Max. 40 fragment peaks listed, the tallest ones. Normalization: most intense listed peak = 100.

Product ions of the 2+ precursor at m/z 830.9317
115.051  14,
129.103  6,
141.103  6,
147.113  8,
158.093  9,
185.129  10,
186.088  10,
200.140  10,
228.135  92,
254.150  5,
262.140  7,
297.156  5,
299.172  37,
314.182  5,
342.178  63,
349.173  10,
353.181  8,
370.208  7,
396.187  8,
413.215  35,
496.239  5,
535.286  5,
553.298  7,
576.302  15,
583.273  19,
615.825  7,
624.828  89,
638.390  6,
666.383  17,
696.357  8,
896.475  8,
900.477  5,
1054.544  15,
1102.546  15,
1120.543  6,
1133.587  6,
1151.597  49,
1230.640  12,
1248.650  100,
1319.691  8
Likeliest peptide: [+43.0058]-ALNAPPGTSLISFSDK, 0.99
Modified residues: carbamylation on the N-terminus
Chemical formula: C73H117N19O25
Monoisotopic mass: 1659.8468 Da
Cleavages seen: 13 of 15
Organism: Homo sapiens
Precursor neutral mass: 1659.849 Da
Annotated peaks:
b1 115.051
y1-H2O 129.103
y1 147.113
NA-CO internal 158.093
NA internal 186.088
a2 200.140
b2 228.135
y2 262.140
LNA internal 299.172
a3 314.182
b3 342.178
y3 349.173
PPGT internal 353.181
b4-NH3 396.187
b4 413.215
y4 496.239
PPGTSL internal 553.298
y11++ 576.302
y5 583.273
y12-H2O++ 615.825
y12++ 624.828
y6 696.357
y8 896.475
y10 1054.544
y11-H2O 1133.587
y11 1151.597
y12-H2O 1230.640
y12 1248.650
y13 1319.691

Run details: In terms of species, the sample is from Homo sapiens. Sample details: material: liver tissue; method: LC-MS/MS, Q Exactive HF. Proteolytic enzyme: trypsin. The method of fragmentation was HCD.